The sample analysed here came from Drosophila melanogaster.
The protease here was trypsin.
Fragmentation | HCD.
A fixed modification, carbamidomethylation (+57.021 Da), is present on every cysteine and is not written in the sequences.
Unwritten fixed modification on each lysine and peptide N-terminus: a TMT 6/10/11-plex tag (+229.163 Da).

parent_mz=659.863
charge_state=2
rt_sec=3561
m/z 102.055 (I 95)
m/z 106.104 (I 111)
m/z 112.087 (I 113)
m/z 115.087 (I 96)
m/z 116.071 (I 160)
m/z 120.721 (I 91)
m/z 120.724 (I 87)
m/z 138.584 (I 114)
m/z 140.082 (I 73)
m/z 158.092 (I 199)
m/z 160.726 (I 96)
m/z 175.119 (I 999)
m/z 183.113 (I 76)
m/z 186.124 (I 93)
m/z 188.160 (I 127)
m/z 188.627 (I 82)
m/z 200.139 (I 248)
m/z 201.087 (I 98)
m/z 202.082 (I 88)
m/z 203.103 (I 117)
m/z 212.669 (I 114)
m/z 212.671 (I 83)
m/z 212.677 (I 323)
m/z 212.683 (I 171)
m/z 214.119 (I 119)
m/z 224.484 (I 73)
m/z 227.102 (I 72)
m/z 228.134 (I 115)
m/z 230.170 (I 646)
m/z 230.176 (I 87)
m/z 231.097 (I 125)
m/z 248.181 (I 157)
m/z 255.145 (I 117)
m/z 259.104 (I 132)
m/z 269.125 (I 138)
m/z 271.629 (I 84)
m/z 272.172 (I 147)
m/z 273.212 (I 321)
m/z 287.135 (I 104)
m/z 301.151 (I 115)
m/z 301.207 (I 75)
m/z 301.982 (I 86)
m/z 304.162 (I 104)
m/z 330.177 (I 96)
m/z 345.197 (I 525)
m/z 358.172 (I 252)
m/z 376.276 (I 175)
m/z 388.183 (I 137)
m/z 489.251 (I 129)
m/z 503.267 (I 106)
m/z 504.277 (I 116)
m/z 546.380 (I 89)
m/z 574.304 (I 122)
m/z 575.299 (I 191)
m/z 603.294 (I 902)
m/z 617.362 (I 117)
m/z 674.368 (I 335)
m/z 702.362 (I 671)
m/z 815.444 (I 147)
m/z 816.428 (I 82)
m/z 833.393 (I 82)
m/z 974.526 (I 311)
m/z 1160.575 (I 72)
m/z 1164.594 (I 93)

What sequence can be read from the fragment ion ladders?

The precursor at m/z 659.863, charge 2+, has a neutral mass of 1317.711 Da.

Reading the y ions from the C-terminus, with water plus a proton (19.018) as the start:
y1 175.119: +156.101 = R
y2 304.162: +129.043 = E
y4 504.277: +200.115 = maybe L/I + S, or T + V; order not shown
y5 617.362: +113.085 = L/I
y ion 974.526: +357.164 = unidentified residues
MH+ exceeds the last y ion by 344.19, corresponding to D with the terminal +229.16

b ladder as read from the N-terminus, with a proton (1.007) as the base:
b1 345.197: +344.190 = D with the terminal +229.16
b3 489.251: +144.054 = maybe G + S; order not shown
b4 603.294: +114.043 = N
b5 702.362: +99.068 = V
b6 815.444: +113.082 = L/I

That gives D[144.054]NVL[200.115]ER; these steps do not settle the rest. L is written for L/I.

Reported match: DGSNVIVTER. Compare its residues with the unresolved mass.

The gap of 144.054 is GS, calculated 144.053.
The gap of 200.115 is VT, calculated 200.116.
Calculated mass 1317.709 Da; observed 1317.711 Da.

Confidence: high
Assignments:
  175.119 y1
  603.294 b4
  702.362 b5
  230.170 cleaved tag
  345.197 b1
  674.368 a5
  974.526 y9
  358.172 internal-GSNV
  158.092 y1-NH3
  575.299 a4
  815.444 b6
  388.183 y3-NH3
  259.104 internal-GSN
  489.251 b3
  617.362 y5
  504.277 y4
  301.151 internal-SNV
  112.087 immonium R-NH3
  287.135 y2-NH3
  304.162 y2
  102.055 immonium E